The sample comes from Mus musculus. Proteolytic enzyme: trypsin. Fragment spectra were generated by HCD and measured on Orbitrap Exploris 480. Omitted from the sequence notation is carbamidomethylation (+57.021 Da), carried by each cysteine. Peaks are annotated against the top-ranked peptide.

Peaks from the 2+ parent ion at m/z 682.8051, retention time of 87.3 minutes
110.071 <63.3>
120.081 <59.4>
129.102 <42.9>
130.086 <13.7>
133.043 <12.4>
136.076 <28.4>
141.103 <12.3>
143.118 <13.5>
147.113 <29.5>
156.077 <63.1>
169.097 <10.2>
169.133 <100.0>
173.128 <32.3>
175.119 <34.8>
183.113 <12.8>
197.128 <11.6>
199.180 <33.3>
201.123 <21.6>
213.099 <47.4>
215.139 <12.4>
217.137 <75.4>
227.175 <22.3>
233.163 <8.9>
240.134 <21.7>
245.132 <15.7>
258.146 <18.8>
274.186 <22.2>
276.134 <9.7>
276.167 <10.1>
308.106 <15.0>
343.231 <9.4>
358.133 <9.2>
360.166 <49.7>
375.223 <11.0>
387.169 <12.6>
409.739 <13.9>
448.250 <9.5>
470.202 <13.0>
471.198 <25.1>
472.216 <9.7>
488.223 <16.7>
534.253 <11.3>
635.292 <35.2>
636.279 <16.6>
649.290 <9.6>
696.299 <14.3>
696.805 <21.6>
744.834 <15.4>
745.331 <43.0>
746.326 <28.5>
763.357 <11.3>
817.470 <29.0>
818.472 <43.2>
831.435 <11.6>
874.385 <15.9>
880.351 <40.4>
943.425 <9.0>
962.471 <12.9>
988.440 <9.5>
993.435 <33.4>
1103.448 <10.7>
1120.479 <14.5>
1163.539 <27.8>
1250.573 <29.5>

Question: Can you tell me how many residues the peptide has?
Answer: 11 residues in total.

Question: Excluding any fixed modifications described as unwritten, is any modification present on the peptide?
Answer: No.

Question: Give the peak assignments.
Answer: [(156.077, "y1"), (213.099, "y2"), (488.223, "y4"), (635.292, "y5"), (763.357, "y6"), (1120.479, "y9"), (245.132, "b2"), (360.166, "b3"), (471.198, "y4-NH3"), (746.326, "y6-NH3"), (874.385, "y7-NH3"), (988.440, "y8-NH3"), (1103.448, "y9-NH3"), (217.137, "a2"), (358.133, "DNQ internal"), (110.071, "immonium H"), (120.081, "immonium F")]

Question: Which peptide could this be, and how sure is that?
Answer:
#1 LMDNQQFQFGH	0.99

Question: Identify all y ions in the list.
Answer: y1, y2, y4, y5, y6 and y9.

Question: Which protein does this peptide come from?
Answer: Alkyldihydroxyacetonephosphate synthase, peroxisomal (Agps, Q8C0I1), residues 407 to 417.

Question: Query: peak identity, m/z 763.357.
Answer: Identity of m/z 763.357: y6 - the last 6 residues (QFQFGH), charge 1+.

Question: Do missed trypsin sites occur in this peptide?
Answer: No, none.